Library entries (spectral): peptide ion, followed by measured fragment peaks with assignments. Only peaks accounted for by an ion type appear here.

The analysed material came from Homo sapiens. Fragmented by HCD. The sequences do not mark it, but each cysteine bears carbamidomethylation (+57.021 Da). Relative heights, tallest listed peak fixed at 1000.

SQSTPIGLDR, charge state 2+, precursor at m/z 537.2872
175.120|224 (y1), 188.105|37 (a2), 198.089|30 (b2-H2O),
199.073|134 (b2-NH3), 216.100|542 (b2), 285.121|115 (b3-H2O),
286.106|31 (b3-NH3), 303.132|62 (b3), 335.700|79 (y6(2+)),
386.168|114 (b4-H2O), 460.256|158 (y4), 484.764|35 (y9-H2O(2+)),
573.341|71 (y5), 652.380|32 (y6-H2O), 653.371|46 (y6-NH3),
670.394|1000 (y6), 771.441|219 (y7), 840.470|48 (y8-H2O),
858.475|968 (y8), 969.512|31 (y9-NH3)
Chance of being right: 99%

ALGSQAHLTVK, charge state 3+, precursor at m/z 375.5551
110.072|194 (imm H), 129.103|299 (y1-H2O), 130.087|323 (y1-NH3),
147.113|397 (y1), 157.134|1000 (a2), 185.130|185 (b2),
246.183|84 (y2), 255.110|47 (internal GSQ-H2O), 273.121|43 (internal GSQ),
347.230|134 (y3), 389.735|76 (y7-H2O(2+)), 390.226|155 (y7-NH3(2+)),
442.254|149 (y8(2+)), 460.315|160 (y4), 461.760|179 (y9-H2O(2+)),
470.767|473 (y9(2+)), 527.307|83 (y10(2+)), 597.374|250 (y5),
668.415|305 (y6), 779.446|50 (y7-NH3), 796.475|42 (y7)
Chance of being right: 99%